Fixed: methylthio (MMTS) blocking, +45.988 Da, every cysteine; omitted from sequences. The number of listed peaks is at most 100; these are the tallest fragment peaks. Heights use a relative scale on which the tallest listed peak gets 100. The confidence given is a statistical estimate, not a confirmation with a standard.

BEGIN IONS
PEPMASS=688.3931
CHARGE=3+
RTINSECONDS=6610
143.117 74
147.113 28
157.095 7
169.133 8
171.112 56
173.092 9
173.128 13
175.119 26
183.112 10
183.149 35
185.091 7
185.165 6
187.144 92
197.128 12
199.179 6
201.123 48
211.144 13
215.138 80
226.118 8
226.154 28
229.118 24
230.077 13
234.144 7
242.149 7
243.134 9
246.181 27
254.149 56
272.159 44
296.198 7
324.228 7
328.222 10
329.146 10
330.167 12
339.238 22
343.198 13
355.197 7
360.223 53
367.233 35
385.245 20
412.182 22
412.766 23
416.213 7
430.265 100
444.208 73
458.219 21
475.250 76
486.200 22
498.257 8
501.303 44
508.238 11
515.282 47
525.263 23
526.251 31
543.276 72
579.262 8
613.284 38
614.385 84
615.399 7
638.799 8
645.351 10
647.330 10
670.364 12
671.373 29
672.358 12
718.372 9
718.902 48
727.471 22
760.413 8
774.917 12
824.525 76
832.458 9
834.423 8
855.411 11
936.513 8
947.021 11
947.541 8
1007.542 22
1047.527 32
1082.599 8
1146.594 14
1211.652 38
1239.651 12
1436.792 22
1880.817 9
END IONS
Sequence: AVTIIEPKEEEPILAPSVK
Est. probability: 99%
PTMs: none
Formula: C94H159N21O30
Calculated monoisotopic mass: 2062.1562 Da
Explained intensity: 59%
Bond coverage: 13 of 18
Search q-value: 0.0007
Organism: Saccharomyces cerevisiae
Precursor neutral mass: 2062.157 Da
Termini: one end was not made by the enzyme
Order not shown by the fragments: A1-V2, I5-E6, P7-K8, P16-S17
Fragment annotation: {"a2": 143.117, "y1": 147.113, "internal-PS-28": 157.095, "b2": 171.112, "internal-VT-28": 173.128, "internal-VT-18": 183.112, "internal-PI-28": 183.149, "internal-PS": 185.091, "internal-TI-28": 187.144, "internal-TI-18": 197.128, "internal-VT": 201.123, "internal-PI": 211.144, "internal-TI": 215.138, "internal-PK": 226.154, "y5-18^2": 242.149, "internal-IE": 243.134, "y2": 246.181, "b3-18": 254.149, "b3": 272.159, "internal-PIL": 324.228, "internal-TII": 328.222, "internal-EPK": 355.197, "b4-18": 367.233, "b4": 385.245, "y8^2": 412.766, "y4": 430.265, "y5": 501.303, "internal-PKEEE": 613.284, "y6": 614.385, "y13^2": 718.902, "y7": 727.471, "y14-17^2": 774.917, "y8": 824.525, "y17^2": 947.021, "y10": 1082.599, "y11": 1211.652, "b11": 1239.651, "y13": 1436.792}

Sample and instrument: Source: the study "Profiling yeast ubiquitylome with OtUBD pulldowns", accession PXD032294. Sample origin: Saccharomyces cerevisiae. Conditions of this sample: material: whole cell lysate, affinity pulldown eluate; medium: YPD; time: mid-exponential phase. Digestion of the proteins employed trypsin. The instrument in this experiment was Q Exactive.